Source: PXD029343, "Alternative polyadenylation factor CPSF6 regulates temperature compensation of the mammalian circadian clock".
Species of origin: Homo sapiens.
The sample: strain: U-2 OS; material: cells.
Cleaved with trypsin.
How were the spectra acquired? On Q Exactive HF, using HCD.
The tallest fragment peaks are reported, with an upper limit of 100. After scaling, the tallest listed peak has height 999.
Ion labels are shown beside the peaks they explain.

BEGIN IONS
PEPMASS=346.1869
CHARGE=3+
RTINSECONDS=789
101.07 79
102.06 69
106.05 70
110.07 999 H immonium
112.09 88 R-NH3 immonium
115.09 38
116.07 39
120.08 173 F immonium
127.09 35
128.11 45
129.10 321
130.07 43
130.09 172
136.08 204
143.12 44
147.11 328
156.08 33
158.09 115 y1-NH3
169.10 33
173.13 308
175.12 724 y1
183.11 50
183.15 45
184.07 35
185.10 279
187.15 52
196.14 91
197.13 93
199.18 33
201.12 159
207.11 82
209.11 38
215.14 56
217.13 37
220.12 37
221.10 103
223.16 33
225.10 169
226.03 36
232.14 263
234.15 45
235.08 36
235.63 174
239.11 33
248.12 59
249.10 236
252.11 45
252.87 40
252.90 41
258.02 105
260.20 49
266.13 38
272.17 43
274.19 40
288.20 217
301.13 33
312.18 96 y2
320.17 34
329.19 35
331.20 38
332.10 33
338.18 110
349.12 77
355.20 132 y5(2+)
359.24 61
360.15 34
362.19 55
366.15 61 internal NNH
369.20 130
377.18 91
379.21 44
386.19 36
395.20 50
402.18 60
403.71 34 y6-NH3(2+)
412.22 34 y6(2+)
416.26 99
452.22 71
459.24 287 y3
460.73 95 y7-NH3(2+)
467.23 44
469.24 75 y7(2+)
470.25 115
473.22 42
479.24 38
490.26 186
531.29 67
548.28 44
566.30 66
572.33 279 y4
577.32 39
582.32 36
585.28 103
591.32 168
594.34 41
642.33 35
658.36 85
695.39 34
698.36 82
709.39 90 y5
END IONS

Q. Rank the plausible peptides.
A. VNNHLFHR
Chance of being right: 0.99
Probably co-isolated: QHIQDGALR [z=3] - 266.13 -> b2, 288.20 -> y2, 359.24 -> y3, 379.21 -> b3, 416.26 -> y4, 531.29 -> y5